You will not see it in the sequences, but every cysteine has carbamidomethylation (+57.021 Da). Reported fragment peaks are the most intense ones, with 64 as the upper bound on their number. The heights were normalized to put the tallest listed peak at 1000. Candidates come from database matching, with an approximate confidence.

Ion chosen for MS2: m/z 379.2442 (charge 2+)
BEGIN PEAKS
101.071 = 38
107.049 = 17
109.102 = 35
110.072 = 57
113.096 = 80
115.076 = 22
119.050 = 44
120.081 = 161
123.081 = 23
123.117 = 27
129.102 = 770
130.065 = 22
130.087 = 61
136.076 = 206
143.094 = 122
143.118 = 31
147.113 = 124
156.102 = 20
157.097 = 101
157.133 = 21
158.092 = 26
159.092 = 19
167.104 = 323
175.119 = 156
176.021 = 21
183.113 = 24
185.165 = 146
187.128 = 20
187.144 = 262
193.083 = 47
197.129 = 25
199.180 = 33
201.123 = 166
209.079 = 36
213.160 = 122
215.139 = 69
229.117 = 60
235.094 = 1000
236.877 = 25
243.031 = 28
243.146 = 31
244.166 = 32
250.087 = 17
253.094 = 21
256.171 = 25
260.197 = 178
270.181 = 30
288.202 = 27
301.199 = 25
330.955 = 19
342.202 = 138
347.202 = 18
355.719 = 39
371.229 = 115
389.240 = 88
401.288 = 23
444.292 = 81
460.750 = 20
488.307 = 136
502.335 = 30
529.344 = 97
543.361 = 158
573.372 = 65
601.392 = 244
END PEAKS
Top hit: GVLVELK
Probability: 95%
PTMs: none | Chemical formula: C35H64N8O10 | Monoisotopic mass: 756.4745 Da | Precursor mass error: -0.9 ppm | Bonds covered: 5 of 6 | Observed mass: 756.474 Da
Annotated peaks:
- a2+, 129.102
- y5+, 601.392
- y2+, 260.197
- internal LVE, 342.202
- y4+, 488.307
- y1+, 147.113
- y3-H2O+, 371.229
- b2+, 157.097
- y3+, 389.240
- y1-NH3+, 130.087
- b3+, 270.181
- y5++, 301.199

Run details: Sample: Mus musculus. Sample conditions: strain: E14 mouse embryonic stem cells; material: cell lysate; genotype: stable expression of human PADI4; extract: cyclic peptide pull-down. Digestion of the proteins employed trypsin. Tandem mass spectra were obtained on Q Exactive by means of HCD fragmentation.